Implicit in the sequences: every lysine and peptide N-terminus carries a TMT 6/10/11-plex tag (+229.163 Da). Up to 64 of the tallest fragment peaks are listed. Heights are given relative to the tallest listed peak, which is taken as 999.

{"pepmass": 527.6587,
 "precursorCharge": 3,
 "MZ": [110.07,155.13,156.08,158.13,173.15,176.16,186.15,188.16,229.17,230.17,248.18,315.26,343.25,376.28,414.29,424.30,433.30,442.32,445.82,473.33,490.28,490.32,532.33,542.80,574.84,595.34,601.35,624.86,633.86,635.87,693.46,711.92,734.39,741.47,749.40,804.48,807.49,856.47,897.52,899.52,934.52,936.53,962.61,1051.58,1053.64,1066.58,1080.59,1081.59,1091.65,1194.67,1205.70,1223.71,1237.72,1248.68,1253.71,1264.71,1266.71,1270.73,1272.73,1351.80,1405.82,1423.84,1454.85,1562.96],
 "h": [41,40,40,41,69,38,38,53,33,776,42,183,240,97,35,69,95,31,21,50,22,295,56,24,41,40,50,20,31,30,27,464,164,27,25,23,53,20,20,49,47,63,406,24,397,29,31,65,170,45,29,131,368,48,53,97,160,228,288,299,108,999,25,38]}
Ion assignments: {"230.17": "tag ion", "315.26": "a1", "343.25": "b1", "376.28": "y1", "424.30": "b3++", "433.30": "y2", "490.32": "b2", "574.84": "b6++", "601.35": "y4-H2O", "734.39": "y5", "749.40": "internal FKDE", "962.61": "b4", "1091.65": "b5", "1205.70": "b7"}
Sequences that fit:
- IFKDEGGK (near certain)
Mods: only the fixed ones | Calculated monoisotopic mass: 1579.9542 Da | Share of listed intensity explained: 34% | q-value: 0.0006

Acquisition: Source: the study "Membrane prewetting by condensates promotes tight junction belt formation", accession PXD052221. Sample organism: Canis lupus familiaris. Experimental condition: strain: MDCK-II. Protease used: trypsin. The peptides were measured on Orbitrap Fusion Lumos.